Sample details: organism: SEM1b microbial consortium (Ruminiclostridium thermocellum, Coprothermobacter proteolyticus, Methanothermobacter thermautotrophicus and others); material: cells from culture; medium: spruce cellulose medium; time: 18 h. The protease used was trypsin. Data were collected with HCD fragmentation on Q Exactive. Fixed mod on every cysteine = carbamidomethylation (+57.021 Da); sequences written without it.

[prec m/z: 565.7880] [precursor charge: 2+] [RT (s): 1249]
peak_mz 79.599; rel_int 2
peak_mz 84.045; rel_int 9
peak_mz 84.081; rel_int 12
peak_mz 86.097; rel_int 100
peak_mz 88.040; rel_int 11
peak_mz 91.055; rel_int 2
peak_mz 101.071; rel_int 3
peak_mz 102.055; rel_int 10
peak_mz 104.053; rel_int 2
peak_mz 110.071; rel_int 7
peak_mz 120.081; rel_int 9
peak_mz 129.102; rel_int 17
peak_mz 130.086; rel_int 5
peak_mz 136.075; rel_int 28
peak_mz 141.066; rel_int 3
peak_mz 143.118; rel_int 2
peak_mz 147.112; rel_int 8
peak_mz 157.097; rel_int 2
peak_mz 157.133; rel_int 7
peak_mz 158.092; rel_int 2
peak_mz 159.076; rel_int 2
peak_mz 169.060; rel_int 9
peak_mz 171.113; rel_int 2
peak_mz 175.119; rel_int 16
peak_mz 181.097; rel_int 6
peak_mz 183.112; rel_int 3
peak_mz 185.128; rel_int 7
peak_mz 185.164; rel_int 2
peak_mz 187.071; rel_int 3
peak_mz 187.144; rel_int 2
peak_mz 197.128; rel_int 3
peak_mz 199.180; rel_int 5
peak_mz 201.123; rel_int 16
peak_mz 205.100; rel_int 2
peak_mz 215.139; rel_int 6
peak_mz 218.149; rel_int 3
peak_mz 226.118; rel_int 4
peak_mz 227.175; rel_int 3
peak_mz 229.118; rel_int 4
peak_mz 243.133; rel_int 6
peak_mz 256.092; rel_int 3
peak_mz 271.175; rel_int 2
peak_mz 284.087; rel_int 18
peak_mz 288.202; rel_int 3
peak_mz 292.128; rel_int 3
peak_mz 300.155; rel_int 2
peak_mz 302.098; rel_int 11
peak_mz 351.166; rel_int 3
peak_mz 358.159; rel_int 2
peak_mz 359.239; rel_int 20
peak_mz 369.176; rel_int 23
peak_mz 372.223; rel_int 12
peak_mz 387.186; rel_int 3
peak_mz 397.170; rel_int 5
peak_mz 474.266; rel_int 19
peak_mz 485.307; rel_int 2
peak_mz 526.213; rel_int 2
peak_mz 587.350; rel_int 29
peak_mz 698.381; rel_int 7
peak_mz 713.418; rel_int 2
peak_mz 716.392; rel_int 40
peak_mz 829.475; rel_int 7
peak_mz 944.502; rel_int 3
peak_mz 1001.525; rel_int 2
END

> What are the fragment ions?
84.045 immonium E-H2O, 86.097 immonium L/I, 88.040 immonium D, 102.055 a1, 157.133 int(AL-CO), 158.092 y1-NH3, 159.076 a2, 169.060 b2-H2O, 175.119 y1, 185.128 int(AL), 187.071 b2, 201.123 int(DI-CO), 215.139 int(IE-CO), 229.118 int(DI), 243.133 int(IE), 271.175 y2-NH3, 284.087 b3-H2O, 288.202 y2, 300.155 int(IDA), 302.098 b3, 358.159 int(DIE), 359.239 y3, 397.170 b4-H2O, 474.266 y4, 526.213 b5-H2O, 587.350 y5, 698.381 y6-H2O, 716.392 y6, 829.475 y7, 944.502 y8, 1001.525 y9

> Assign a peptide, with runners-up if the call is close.
EGDIEIDALR (confidence 0.99)